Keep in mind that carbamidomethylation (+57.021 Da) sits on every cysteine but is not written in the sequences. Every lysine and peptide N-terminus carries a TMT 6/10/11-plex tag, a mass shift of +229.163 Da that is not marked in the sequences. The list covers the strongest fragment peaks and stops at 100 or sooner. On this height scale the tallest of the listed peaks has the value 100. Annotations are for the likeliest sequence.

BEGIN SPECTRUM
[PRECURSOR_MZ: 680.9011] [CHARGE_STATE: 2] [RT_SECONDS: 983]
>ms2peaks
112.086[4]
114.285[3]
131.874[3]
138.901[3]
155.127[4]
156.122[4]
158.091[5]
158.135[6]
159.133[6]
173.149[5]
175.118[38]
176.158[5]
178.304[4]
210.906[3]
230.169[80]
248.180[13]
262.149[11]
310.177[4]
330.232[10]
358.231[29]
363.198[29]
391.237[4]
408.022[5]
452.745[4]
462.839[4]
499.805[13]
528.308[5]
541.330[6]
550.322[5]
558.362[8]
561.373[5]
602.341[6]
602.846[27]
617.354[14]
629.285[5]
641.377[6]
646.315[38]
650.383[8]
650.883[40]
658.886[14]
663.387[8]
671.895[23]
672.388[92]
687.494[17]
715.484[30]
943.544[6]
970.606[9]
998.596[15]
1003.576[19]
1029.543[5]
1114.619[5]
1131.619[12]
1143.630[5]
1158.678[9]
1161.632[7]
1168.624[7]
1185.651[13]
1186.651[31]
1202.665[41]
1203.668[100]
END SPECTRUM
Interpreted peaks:
- immonium R-17, 112.09
- y1-17, 158.09
- y1, 175.12
- tag ion, 230.17
- y2, 262.15
- a1, 330.23
- b1, 358.23
- y3, 363.20
- b5^2, 499.81
- b6-18^2, 541.33
- b6^2, 550.32
- y6-17, 629.29
- int. KPGE, 641.38
- y6, 646.32
- p-18^2, 671.90
- p-17^2, 672.39
- a2, 687.49
- b2, 715.48
- a5, 970.61
- b5, 998.60
- y7, 1003.58
Best hit: QKPGETSR
Match confidence: highly likely
Other candidates: -
Theoretical neutral mass: 1359.7876 Da
Precursor error: +0.0 ppm
Intensity explained: 51%
Source protein: Activated RNA polymerase II transcriptional coactivator p15 (Sub1, P11031)
Position in protein: 40-47

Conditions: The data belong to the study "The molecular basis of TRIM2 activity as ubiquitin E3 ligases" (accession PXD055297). Organisms in this study: Homo sapiens and Mus musculus. Protease: trypsin. Fragmentation was carried out by HCD.